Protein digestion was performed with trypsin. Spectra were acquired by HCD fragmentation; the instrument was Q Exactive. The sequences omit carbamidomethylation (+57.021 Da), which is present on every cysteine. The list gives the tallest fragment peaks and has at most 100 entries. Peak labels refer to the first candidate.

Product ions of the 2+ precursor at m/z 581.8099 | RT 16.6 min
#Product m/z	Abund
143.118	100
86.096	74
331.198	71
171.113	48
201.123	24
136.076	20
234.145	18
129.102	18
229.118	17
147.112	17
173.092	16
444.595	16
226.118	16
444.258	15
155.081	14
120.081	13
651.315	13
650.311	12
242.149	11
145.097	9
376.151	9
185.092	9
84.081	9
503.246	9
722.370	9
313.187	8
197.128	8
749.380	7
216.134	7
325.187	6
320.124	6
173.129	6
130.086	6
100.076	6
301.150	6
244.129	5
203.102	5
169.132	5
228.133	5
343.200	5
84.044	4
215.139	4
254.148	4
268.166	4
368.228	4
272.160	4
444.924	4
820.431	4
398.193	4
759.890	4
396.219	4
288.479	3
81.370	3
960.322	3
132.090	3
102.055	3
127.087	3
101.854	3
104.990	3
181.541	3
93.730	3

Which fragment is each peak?
a2 at 143.118, L/I immonium at 86.096, y3 at 331.198, b2 at 171.113, y2 at 234.145, y1-H2O at 129.102, y1 at 147.112, int. AT at 173.092, int. ATA-H2O at 226.118, int. AT-H2O at 155.081, F immonium at 120.081, y6 at 650.311, b3 at 242.149, int. AT-CO at 145.097, int. PS at 185.092, K-NH3 immonium at 84.081, y5 at 503.246, y3-H2O at 313.187, y7 at 749.380, y2-H2O at 216.134, b4-H2O at 325.187, int. FGD at 320.124, y1-NH3 at 130.086, int. ATA at 244.129, b4 at 343.200, int. TAV-H2O at 254.148, int. TAV at 272.160, y8 at 820.431, b5-H2O at 396.219

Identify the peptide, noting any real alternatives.
GIATAVFGDPSK (99%)

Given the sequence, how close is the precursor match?
That is an error of +1.9 ppm, since the calculated m/z is 581.8088.

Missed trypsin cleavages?
Zero missed sites.

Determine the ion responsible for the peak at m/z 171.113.
m/z: 171.113 | Ion: b2 | Description: the first 2 residues (GI), charge 1+